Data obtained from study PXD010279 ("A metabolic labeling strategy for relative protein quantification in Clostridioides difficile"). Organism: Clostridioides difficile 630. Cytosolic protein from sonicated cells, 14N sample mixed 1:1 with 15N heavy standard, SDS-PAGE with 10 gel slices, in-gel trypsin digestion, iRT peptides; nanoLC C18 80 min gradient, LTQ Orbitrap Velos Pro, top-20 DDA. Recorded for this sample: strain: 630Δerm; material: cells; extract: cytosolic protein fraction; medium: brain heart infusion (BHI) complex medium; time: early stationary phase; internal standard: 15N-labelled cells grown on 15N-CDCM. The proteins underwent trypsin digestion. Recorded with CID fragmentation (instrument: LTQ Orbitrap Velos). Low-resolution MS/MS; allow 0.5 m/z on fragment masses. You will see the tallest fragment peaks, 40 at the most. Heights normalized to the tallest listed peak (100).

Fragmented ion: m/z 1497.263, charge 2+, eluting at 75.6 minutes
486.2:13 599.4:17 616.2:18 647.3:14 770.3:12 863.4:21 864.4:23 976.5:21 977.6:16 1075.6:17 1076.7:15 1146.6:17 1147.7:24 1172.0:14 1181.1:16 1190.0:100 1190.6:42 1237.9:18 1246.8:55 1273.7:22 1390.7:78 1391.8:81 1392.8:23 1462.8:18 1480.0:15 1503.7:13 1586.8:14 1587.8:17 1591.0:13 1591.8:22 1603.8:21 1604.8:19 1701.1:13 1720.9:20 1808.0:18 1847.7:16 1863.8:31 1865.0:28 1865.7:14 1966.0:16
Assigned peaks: 647.3 [y6+] | 863.4 [y8+ +TD] | 976.5 [y9+ +I] | 1075.6 [y10+ +V] | 1146.6 [y11+ +A] | 1390.7 [y13+ +PF] | 1591.0 [y15+ +VT] | 1863.8 [y18+ +GSE] | 1190.0 [y24++] | 616.2 [b6+] | 1603.8 [b17+] | 486.2 [b5-NH3+] | 599.4 [b6-NH3+] | 1586.8 [b17-NH3+] | 977.6 [y9+ iso1] | 1391.8 [y13+ iso1] | 1587.8 [b17-NH3+ iso1] | 1604.8 [b17+ iso1]
Peptide: ANFVAIPTSAGTGSEVTPFAVITDQDTGVK
Confidence: good
Formula: C132H209N33O46 | Backbone bonds with an ion: 9 of 29 | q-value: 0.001 | Protein: Aldehyde-alcohol dehydrogenase (adhE1, Q184F6) | Position in protein: 594-623 | Organism: Clostridioides difficile | Residues whose order the peaks leave open: A1-I6, P7-T12, G13-E15, V16-T17, P18-F19, T23-D24, Q25-K30